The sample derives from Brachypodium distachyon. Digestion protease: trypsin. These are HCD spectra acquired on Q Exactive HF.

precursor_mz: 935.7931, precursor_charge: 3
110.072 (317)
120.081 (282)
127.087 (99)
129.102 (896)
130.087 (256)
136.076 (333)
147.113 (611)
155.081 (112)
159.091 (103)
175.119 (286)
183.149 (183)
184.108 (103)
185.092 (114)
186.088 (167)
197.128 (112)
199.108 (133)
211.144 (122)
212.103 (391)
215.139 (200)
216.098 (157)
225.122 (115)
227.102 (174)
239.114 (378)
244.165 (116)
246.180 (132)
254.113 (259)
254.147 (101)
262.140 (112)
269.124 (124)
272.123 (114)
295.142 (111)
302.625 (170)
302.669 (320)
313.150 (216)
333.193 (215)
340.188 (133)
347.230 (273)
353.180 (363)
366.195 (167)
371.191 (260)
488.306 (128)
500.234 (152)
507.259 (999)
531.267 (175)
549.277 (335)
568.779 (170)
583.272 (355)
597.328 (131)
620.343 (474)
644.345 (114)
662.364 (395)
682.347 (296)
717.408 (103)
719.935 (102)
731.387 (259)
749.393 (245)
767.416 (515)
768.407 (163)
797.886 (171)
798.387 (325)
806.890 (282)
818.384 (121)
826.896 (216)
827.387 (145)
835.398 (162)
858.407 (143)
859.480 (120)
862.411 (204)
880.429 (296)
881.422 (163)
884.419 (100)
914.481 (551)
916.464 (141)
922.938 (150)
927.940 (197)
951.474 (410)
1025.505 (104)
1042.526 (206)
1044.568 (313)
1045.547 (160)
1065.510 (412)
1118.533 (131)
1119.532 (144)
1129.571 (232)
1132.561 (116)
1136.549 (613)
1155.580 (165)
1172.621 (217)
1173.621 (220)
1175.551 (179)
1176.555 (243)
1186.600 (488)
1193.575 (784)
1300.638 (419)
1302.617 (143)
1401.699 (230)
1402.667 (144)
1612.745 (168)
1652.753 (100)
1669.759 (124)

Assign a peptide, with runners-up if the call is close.
HTGPGVLSMANAGPNTNGSQFFIC(cam)TVK (high, 99%)

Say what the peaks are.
{"imm(H)": 110.072, "imm(F)": 120.081, "internal-GP-CO": 127.087, "y1-H2O": 129.102, "y1-NH3": 130.087, "y1": 147.113, "internal-GP": 155.081, "internal-PN-CO": 184.108, "internal-AN": 186.088, "internal-PN": 212.103, "internal-NT": 216.098, "b2": 239.114, "y2": 246.180, "internal-PGV": 254.147, "internal-GPN": 269.124, "internal-FF": 295.142, "internal-PNT": 313.150, "y3": 347.230, "b8-H2O++": 366.195, "y4": 507.259, "b6-H2O": 531.267, "b6": 549.277, "b12++": 568.779, "y5": 620.343, "b7-H2O": 644.345, "b7": 662.364, "b8-H2O": 731.387, "b8": 749.393, "y6": 767.416, "y14-H2O++": 797.886, "y14-NH3++": 798.387, "y14++": 806.890, "y15-NH3++": 826.896, "y15++": 835.398, "b9-H2O": 862.411, "b9": 880.429, "y7": 914.481, "y17++": 927.940, "b10": 951.474, "y8-NH3": 1025.505, "y8": 1042.526, "b11": 1065.510, "b12-H2O": 1118.533, "b12-NH3": 1119.532, "y9": 1129.571, "b12": 1136.549, "b13-H2O": 1175.551, "b13-NH3": 1176.555, "y10": 1186.600, "b13": 1193.575, "y11": 1300.638, "y12": 1401.699, "y15-NH3": 1652.753}